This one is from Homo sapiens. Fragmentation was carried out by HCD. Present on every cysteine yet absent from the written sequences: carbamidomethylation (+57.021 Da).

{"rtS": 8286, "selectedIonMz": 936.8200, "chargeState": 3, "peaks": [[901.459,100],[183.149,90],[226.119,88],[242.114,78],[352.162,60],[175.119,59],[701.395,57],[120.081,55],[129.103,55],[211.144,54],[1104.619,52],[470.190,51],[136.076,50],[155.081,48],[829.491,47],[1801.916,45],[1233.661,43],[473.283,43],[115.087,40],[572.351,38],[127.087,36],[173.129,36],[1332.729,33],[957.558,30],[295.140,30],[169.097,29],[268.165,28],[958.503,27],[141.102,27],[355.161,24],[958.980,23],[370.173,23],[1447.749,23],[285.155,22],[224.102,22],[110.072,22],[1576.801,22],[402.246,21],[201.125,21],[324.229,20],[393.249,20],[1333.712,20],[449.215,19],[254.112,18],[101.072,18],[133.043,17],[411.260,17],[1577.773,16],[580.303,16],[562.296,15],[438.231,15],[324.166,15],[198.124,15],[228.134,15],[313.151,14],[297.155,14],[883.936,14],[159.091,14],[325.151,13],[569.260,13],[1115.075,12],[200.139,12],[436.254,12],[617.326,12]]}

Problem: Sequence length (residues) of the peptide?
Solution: Residue count: 26.

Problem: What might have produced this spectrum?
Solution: SGPAGPILSLNPQEDVEFQKEVAQVR - 99%

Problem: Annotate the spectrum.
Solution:
y15++	901.459
internal-PI-CO	183.149
internal-PQ	226.119
b3+	242.114
b5-H2O+	352.162
y1+	175.119
y6+	701.395
imm F	120.081
internal-PI	211.144
internal-PQED	470.190
internal-GP	155.081
y7+	829.491
y15+	1801.916
y10+	1233.661
y4+	473.283
y5+	572.351
internal-GP-CO	127.087
internal-LS-CO	173.129
y11+	1332.729
b4-H2O+	295.140
internal-PA	169.097
internal-GPI	268.165
internal-PA-CO	141.102
internal-PQE	355.161
b5+	370.173
y12+	1447.749
a4+	285.155
b3-H2O+	224.102
y13+	1576.801
y3+	402.246
internal-LS	201.125
internal-PIL	324.229
b6-H2O+	449.215
imm Q	101.072
internal-PILS	411.260
b7-H2O+	562.296
internal-PQ-CO	198.124
internal-LN	228.134
b4+	313.151
internal-PQEDV	569.260
y19++	1115.075
internal-LN-CO	200.139
internal-PAGPI	436.254

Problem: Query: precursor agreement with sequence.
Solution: Against the calculated m/z of 936.8224, the error is -2.6 ppm.

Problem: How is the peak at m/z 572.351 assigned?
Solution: The peak at m/z 572.351 is the ion y5+, which here means the last 5 residues (VAQVR), charge 1+.

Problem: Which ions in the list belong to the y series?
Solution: y1, y3, y4, y5, y6, y7, y10, y11, y12, y13, y15 and y19.

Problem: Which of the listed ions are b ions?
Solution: b3, b4 and b5.